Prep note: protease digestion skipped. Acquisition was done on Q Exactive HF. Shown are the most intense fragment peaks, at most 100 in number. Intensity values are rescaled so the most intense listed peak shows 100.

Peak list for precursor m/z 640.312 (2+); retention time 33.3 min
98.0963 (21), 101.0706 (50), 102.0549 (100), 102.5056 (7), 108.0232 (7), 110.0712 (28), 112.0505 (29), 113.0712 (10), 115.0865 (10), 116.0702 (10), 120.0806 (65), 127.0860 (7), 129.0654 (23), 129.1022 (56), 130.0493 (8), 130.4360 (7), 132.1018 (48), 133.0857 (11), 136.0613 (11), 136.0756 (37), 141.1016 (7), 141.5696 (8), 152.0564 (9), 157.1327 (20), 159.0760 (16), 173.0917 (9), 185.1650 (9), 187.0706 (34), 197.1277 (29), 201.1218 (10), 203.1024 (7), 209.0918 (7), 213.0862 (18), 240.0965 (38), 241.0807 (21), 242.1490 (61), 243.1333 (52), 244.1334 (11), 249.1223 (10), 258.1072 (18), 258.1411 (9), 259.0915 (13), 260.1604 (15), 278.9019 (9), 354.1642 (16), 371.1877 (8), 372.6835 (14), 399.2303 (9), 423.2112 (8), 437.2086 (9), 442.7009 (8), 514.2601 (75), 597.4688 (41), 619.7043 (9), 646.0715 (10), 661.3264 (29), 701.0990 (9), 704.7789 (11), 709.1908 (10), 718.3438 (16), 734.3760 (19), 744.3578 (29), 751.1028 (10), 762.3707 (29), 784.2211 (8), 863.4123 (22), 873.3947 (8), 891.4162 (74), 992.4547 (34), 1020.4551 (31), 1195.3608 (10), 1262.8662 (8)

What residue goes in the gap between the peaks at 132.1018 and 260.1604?
Here the gap is 128.0586, a match for glutamine (Q) with its residue mass of 128.0586.

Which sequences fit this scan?
- RELDFTEEQI (0.99)

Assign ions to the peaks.
101.0706 (immonium Q) | 102.0549 (immonium E) | 120.0806 (immonium F) | 132.1018 (y1) | 242.1490 (y2-H2O) | 243.1333 (y2-NH3) | 260.1604 (y2) | 371.1877 (y3-H2O) | 372.6835 (b6-H2O++) | 399.2303 (b3) | 437.2086 (b7-H2O++) | 514.2601 (b4) | 661.3264 (b5) | 734.3760 (a6) | 744.3578 (b6-H2O) | 762.3707 (b6) | 873.3947 (b7-H2O) | 891.4162 (b7) | 1020.4551 (b8)

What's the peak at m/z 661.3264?
The ion observed at m/z 661.3264 is b5. It represents the first 5 residues (RELDF), charge 1+.

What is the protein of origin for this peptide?
Ankyrin-2 (ANK2, Q01484), residues 3589 to 3598.

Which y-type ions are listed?
y1 and y2.